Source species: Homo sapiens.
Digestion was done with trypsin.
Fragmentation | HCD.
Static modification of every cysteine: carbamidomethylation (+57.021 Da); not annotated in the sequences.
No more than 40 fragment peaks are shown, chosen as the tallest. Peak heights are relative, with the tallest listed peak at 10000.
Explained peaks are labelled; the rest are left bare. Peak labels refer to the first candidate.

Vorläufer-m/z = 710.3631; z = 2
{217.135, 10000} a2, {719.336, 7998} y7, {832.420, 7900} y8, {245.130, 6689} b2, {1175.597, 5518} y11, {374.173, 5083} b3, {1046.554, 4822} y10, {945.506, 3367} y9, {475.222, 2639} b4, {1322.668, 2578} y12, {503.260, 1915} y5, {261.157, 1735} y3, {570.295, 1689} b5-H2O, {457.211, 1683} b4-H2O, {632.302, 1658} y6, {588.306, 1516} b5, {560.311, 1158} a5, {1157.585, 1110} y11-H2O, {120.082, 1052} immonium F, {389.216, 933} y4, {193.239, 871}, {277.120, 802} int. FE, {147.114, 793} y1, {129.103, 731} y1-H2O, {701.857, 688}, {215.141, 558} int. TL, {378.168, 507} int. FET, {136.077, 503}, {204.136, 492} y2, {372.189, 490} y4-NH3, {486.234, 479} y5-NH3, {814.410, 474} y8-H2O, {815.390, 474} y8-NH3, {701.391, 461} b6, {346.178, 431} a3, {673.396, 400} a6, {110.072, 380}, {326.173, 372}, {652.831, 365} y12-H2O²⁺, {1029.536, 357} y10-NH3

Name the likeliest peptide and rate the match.
PFETLLSQ(+0.98)NQGGK [near certain, 98%]

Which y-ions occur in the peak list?
y1, y2, y3, y4, y5, y6, y7, y8, y9, y10, y11 and y12.